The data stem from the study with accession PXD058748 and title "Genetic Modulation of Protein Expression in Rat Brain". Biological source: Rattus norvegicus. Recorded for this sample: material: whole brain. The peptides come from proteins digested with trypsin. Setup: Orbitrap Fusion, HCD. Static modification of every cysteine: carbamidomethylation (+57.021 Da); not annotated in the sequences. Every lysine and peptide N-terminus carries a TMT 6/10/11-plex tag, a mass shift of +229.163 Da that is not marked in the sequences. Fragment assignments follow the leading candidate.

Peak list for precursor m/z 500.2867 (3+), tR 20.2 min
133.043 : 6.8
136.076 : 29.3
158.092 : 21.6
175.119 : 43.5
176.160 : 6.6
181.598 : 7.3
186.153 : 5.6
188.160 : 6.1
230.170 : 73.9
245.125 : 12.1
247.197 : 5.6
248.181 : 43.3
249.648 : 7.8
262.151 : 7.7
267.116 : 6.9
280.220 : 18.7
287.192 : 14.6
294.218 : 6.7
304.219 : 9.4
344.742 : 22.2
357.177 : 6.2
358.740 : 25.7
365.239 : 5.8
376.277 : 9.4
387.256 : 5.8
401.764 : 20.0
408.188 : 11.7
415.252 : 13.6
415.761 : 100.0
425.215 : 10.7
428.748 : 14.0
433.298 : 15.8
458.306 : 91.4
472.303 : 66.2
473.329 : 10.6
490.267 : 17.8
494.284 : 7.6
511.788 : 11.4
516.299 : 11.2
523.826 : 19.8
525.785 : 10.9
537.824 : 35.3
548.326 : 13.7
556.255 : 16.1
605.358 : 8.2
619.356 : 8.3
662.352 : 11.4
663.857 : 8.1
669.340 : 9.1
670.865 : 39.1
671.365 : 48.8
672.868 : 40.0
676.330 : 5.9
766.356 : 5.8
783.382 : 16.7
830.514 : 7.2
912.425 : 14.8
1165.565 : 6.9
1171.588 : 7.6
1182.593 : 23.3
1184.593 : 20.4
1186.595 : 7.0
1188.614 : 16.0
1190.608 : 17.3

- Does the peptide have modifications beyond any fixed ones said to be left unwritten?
  No, there is none to report.

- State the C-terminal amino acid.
  Residue: arginine (R).

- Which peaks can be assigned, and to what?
  136.076	immonium Y
158.092	y1-NH3
175.119	y1
230.170	tag ion
245.125	y2-NH3
262.151	y2
294.218	b1^2+
357.177	int ENL
358.740	b2^2+
408.188	y3-NH3
415.761	b3^2+
425.215	y3
472.303	b4^2+
494.284	prec-H2O^3+
537.824	b5^2+
556.255	y4
619.356	b6^2+
669.340	y5
766.356	y6-NH3
783.382	y6
830.514	b3
912.425	y7

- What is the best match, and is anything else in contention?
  {"KENLMYSR": "almost certain, 99%"}

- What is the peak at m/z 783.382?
  The ion observed at m/z 783.382 is y6. It represents the last 6 residues (NLMYSR), charge 1+.

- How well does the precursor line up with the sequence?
  The error is +0.2 ppm relative to the theoretical m/z of 500.2866.

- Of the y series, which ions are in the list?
  y1, y2, y3, y4, y5, y6 and y7.

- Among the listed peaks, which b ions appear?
  b1, b2, b3, b4, b5 and b6.